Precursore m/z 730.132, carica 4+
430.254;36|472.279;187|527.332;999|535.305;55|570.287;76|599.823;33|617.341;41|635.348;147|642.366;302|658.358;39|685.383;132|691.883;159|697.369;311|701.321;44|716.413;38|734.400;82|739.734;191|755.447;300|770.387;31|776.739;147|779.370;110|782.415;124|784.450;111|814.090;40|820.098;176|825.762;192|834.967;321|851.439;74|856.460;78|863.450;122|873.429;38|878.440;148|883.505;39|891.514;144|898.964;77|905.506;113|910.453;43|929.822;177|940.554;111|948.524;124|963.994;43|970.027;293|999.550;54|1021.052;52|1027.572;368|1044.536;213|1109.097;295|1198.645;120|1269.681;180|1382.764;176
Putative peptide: MPTLEEYGTNLTK(+57.02)LAEEGKLDPVVGR [90%]
Elemental formula: C127H209N33O43S
Monoisotopic mass: 2916.4903 Da
Explained intensity: 67%
Backbone bonds with an ion: 17 of 25
Residues the ladder does not order: P2-T3, G8-T9, G18-K19, P22-R26
Fragment ions:
430.254;36 ?|472.279;187 ?|527.332;999 y(5)|535.305;55 y(10)++|570.287;76 ?|599.823;33 y(11)++|617.341;41 ?|635.348;147 y(12)++|642.366;302 y(6)|658.358;39 ?|685.383;132 y(19)+++|691.883;159 y(13)++|697.369;311 y(25)++++|701.321;44 b(6)|716.413;38 ?|734.400;82 ?|739.734;191 y(20)+++|755.447;300 y(7)|770.387;31 ?|776.739;147 ?|779.370;110 ?|782.415;124 ?|784.450;111 y(14)++|814.090;40 ?|820.098;176 ?|825.762;192 y(22)+++|834.967;321 y(15)++|851.439;74 b(15)-H2O++|856.460;78 ?|863.450;122 y(23)+++|873.429;38 ?|878.440;148 ?|883.505;39 ?|891.514;144 y(16)++|898.964;77 ?|905.506;113 ?|910.453;43 ?|929.822;177 ?|940.554;111 y(9)|948.524;124 y(17)++|963.994;43 ?|970.027;293 ?|999.550;54 ?|1021.052;52 ?|1027.572;368 y(19)++|1044.536;213 ?|1109.097;295 y(20)++|1198.645;120 y(11)|1269.681;180 y(12)|1382.764;176 y(13)

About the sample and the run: Source organism: Arabidopsis thaliana. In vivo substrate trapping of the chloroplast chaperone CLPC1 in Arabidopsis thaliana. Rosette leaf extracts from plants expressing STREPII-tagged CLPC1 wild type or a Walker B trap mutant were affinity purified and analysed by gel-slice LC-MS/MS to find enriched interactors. Recorded for this sample: material: rosette leaf, StrepTactin affinity eluate. The proteins underwent trypsin digestion. Analysis was carried out on Q Exactive.